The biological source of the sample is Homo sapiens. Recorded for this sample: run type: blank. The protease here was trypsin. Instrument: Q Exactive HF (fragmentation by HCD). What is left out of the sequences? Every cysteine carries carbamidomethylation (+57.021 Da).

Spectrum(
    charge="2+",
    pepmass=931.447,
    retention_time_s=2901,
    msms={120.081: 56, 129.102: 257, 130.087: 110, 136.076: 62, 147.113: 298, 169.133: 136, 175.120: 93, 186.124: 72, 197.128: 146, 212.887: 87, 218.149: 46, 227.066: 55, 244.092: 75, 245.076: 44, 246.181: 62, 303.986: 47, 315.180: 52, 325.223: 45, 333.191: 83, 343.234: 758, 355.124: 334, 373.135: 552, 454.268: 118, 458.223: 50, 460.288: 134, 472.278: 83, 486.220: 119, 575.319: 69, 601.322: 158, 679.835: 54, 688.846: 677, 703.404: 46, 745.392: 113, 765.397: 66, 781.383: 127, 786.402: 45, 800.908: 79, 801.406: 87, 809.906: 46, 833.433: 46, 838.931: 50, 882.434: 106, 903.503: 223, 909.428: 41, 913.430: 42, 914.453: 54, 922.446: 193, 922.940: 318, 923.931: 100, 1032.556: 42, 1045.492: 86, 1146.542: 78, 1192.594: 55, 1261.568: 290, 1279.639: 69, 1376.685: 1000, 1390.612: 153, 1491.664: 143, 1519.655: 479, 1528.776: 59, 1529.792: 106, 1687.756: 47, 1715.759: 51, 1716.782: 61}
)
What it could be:
1. RGFCFITYTDEEPVK, probability 0.99
Modified residues: only the fixed ones
Formula: C84H124N20O26S
Theoretical neutral mass: 1860.8716 Da
Explained intensity: 43%
Taxon: Homo sapiens
Observed mass: 1860.879 Da
Residues the ladder does not order: R1-I6
Fragment matches:
* 147.11 = y1+
* 246.18 = y2+
* 343.23 = y3+
* 472.28 = y4+
* 601.32 = y5+
* 781.38 = b6+
* 882.43 = b7+
* 1045.49 = b8+
* 1146.54 = b9+
* 1261.57 = b10+
* 1390.61 = b11+
* 1519.66 = b12+
* 1715.76 = b14+
* 129.10 = y1-H2O+
* 130.09 = y1-NH3+
* 325.22 = y3-H2O+
* 454.27 = y4-H2O+
* 1687.76 = y14-H2O+
* 1491.66 = a12+
* 922.45 = precursor-H2O++
* 922.94 = precursor-NH3++
* 120.08 = Imm-F
* 136.08 = Imm-Y